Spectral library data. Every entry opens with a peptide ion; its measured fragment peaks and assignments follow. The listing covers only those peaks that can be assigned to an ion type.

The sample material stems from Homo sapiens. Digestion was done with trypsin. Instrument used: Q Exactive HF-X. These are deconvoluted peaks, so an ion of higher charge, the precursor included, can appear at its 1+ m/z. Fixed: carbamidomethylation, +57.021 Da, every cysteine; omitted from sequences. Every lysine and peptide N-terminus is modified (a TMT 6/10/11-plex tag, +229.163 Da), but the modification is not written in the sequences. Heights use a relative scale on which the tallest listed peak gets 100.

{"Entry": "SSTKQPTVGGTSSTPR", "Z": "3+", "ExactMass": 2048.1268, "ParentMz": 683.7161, "productMz": [112.087, 158.093, 175.119, 230.171, 255.146, 272.173, 289.208, 317.203, 404.235, 505.283, 705.355, 762.376, 834.547, 861.444, 862.541, 962.492, 962.606, 990.601, 1059.546, 1160.707, 1170.692, 1187.604, 1188.702, 1259.776, 1287.770, 1344.793, 1401.814, 1502.861, 1571.883, 1589.893, 1759.960], "rel_int": [10, 7, 20, 76, 52, 26, 8, 16, 8, 9, 8, 50, 20, 26, 45, 13, 62, 100, 84, 25, 13, 14, 63, 18, 28, 19, 16, 15, 11, 12, 9], "assignment": ["imm R-NH3", "y_1-NH3", "y_1", "intact tag", "y_2-NH3", "y_2", "a_1", "b_1", "b_2", "b_3", "y_7", "y_8", "a_4", "y_9", "b_4", "y_10", "a_5", "b_5", "y_11", "a_7", "b_7-H2O", "y_12", "b_7", "a_8", "b_8", "b_9", "b_10", "b_11", "b_12-H2O", "b_12", "b_14-H2O"]}
How sure: very high

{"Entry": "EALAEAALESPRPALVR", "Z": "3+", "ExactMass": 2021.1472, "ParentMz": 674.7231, "productMz": [102.055, 157.134, 158.093, 169.098, 175.119, 185.129, 201.087, 230.171, 272.124, 274.188, 331.219, 359.214, 430.251, 448.278, 543.336, 555.363, 614.373, 743.416, 791.491, 808.517, 814.453, 878.523, 885.490, 1007.566, 1120.651, 1127.619, 1191.691, 1279.751, 1663.953], "rel_int": [19, 11, 13, 8, 100, 12, 16, 82, 9, 21, 18, 32, 34, 22, 39, 43, 48, 86, 40, 18, 59, 34, 56, 27, 15, 9, 12, 21, 30], "assignment": ["imm E", "AL-CO internal", "y_1-NH3", "PA internal", "y_1", "AL internal", "AE internal", "intact tag", "AEA internal", "y_2", "a_1", "b_1", "b_2", "y_8²⁺", "b_3", "y_5", "b_4", "b_5", "y_7-NH3", "y_7", "b_6", "y_8-NH3", "b_7", "y_9-NH3", "y_10-NH3", "b_9", "y_11-NH3", "y_12", "y_16"]}
How sure: very high